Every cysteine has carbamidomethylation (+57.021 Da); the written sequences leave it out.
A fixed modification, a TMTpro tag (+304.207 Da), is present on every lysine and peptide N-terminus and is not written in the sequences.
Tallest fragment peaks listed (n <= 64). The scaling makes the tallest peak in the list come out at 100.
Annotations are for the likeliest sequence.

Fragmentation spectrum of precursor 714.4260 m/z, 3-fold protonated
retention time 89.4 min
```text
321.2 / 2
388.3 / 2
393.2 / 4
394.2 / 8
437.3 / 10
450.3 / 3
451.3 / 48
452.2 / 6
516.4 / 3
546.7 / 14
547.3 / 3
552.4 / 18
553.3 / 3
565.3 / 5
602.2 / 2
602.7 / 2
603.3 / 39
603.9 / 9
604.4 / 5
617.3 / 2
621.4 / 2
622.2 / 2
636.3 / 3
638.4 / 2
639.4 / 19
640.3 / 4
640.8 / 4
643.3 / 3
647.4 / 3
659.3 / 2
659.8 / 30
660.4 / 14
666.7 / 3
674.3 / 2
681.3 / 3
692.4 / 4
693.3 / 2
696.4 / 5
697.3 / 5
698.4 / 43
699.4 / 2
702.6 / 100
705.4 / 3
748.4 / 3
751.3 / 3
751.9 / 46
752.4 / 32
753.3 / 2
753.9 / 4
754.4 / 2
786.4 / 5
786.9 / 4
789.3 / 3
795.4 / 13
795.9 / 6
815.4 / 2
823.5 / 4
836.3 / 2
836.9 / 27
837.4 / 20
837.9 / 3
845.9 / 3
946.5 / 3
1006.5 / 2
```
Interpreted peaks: 451.3 y1, 552.4 y2, 639.4 y3, 823.5 y5, 748.4 b5, 546.7 b8²⁺, 603.3 b9²⁺, 659.8 b10²⁺, 751.9 b12²⁺, 795.4 b13²⁺, 692.4 y4-H2O, 836.9 b14-H2O²⁺, 452.2 y1 M+1, 553.3 y2 M+1, 640.3 y3 M+1, 693.3 y4-H2O M+1
Top hit: TVATASQEIIIASTK
Confidence in the match: probable
Formula: C82[13C]14H167N19[15N]4O30; Monoisotopic mass: 2140.2600 Da; Explained intensity: 44%; Backbone bonds with an ion: 7 of 14; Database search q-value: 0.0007; Protein: Nuclear factor of activated T-cells, cytoplasmic 3 (NFATC3, Q12968); Neutral mass: 2140.256 Da; Order not fixed by the main ion series: T1-A5, S6-E8, I11-A12

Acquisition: Organism(s): Homo sapiens. Conditions of this sample: strain: Ramos; material: cells; extract: streptavidin enrichment of probe-labelled proteins (protein-directed ABPP); method: TMT multiplex, MS3, Orbitrap; multiplexed conditions: DMSO or competitors FWG-1A, FWG-1B, FWG-2A, FWG-2B (50 µM, 3 h) followed by alkyne probes FWG-3A, FWG-3B, FWG-4A, FWG-4B (10 µM, 1 h); fraction: 08. The peptides result from digestion with trypsin. Fragmentation = CID. Fragment tolerance: 0.5 m/z.